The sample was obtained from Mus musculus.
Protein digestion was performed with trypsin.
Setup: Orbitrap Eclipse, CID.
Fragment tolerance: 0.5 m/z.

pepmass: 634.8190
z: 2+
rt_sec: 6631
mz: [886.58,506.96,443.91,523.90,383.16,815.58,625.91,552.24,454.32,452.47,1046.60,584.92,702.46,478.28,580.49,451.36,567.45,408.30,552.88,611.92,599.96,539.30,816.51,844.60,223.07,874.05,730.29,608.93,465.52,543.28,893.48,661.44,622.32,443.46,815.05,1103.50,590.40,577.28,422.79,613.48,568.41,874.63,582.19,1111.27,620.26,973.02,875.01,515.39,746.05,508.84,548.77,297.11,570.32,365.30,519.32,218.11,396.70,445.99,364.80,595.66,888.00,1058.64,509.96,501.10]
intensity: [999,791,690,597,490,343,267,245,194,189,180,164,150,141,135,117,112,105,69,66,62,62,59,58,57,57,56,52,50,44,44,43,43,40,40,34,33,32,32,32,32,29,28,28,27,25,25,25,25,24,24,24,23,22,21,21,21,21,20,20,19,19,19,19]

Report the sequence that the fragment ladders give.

The 2+ precursor at m/z 634.8190 corresponds to a neutral mass of 1267.623 Da.

y series, read from the C-terminus, beginning at water plus a proton (19.018):
y2 223.07: +204.05 = a gap consistent with F + G, or G + M(+15.99)
y3 383.16: +160.09 = C(+57.02)
y4 454.32: +71.16 = A
y5 567.45: +113.13 = L/I
y6 730.29: +162.84 = Y
y7 893.48: +163.19 = Y
From the final y ion to the full peptide (MH+): 375.15 = A with the terminal +304.21

Stepping through the b ions from the N-terminus, beginning from a proton (1.007):
b2 539.30: +538.29 = a gap consistent with A + Y, or F + S, or H + P, or M(+15.99) + S, after taking off the terminal +304.21
b3 702.46: +163.16 = Y
b4 815.58: +113.12 = L/I
b5 886.58: +71.00 = A
b6 1046.60: +160.02 = C(+57.02)
b7 1103.50: +56.90 = G
Remaining mass between the last b ion and MH+ - H2O: 147.12 = F

(tmtpro)-AYYLAC(cam)GF, calculated mass 1267.623 Da, is the peptide that was matched. The masses do not tell L from I, so that choice is not read from the ladders.

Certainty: near certain, 99%
Matched peaks:
223.07: y2
383.16: y3
454.32: y4
539.30: b2
567.45: y5
568.41: y5 iso1
625.91: parent-18^2+
702.46: b3
730.29: y6
815.58: b4
816.51: b4 iso1
886.58: b5
893.48: y7
1046.60: b6
1103.50: b7